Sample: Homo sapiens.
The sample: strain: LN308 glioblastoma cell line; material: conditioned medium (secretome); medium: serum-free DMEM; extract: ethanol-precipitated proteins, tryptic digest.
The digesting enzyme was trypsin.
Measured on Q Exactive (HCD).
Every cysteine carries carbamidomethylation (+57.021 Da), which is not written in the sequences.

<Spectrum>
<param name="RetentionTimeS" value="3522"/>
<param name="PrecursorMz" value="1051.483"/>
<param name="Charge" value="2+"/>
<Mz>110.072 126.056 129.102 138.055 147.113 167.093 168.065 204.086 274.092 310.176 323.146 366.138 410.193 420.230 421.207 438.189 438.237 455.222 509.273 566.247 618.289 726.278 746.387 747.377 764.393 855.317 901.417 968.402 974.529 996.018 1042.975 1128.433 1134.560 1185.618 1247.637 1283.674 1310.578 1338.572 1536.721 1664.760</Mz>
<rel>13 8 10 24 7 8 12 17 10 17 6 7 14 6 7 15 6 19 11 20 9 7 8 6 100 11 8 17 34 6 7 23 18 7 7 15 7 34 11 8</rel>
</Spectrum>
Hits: {"GWGHQCELCPLPGTAQYK": 0.99}
Molecular formula: C92H136N26O27S2
Explained intensity: 77%
Cleavages seen: 12 of 17
Source protein: Fibrillin-2 (FBN2, P35556)
Protein positions: 2417-2434
Neutral mass: 2100.951 Da
Order not shown by the fragments: G1-G3, P10-L11, P12-T14
Peak assignments: 110.072 -> H immonium | 129.102 -> y1-H2O | 147.113 -> y1 | 310.176 -> y2 | 323.146 -> internal GHQ | 410.193 -> a4 | 421.207 -> y3-NH3 | 438.189 -> b4 | 438.237 -> y3 | 455.222 -> internal PGTAQ | 509.273 -> y4 | 566.247 -> b5 | 618.289 -> internal PGTAQY | 726.278 -> b6 | 746.387 -> y7-H2O | 764.393 -> y7 | 855.317 -> b7 | 901.417 -> y15++ | 968.402 -> b8 | 974.529 -> y9 | 1042.975 -> prec-NH3++ | 1128.433 -> b9 | 1134.560 -> y10 | 1247.637 -> y11 | 1310.578 -> a11 | 1338.572 -> b11 | 1536.721 -> y13